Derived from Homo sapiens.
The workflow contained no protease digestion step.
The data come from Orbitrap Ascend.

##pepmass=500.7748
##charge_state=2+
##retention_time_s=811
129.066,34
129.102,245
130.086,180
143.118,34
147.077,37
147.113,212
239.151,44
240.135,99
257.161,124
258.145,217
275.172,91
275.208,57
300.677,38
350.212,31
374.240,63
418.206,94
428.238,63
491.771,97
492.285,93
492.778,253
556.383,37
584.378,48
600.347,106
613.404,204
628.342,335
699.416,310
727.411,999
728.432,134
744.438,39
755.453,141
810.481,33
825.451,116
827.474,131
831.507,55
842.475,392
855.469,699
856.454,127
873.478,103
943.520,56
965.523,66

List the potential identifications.
GTNDGPALKK, very strong

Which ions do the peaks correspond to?
  147.113 y_1+
  275.208 y_2+
  556.383 y_5+
  613.404 y_6+
  728.432 y_7+
  842.475 y_8+
  943.520 y_9+
  129.102 y_1-H2O+
  130.086 y_1-NH3+
  825.451 y_8-NH3+
  491.771 precursor-H2O++

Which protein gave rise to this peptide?
Plasma membrane calcium-transporting ATPase 3 (ATP2B3, Q16720), residues 795 to 804; the same sequence is also encoded elsewhere (other genes: 3).